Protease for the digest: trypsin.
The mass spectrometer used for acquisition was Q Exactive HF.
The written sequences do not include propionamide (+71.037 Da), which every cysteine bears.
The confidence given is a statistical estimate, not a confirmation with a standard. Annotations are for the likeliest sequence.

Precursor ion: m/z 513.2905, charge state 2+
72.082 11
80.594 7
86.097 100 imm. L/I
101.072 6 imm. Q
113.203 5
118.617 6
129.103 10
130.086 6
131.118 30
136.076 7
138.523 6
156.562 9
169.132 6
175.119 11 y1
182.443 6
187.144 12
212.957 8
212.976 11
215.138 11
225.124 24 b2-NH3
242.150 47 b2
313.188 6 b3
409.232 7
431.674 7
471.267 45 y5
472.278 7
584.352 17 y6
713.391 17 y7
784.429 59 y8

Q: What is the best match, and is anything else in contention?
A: {"LQAELPAGAR": "very strong"}

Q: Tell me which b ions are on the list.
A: b2 and b3.

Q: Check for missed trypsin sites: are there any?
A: No, none.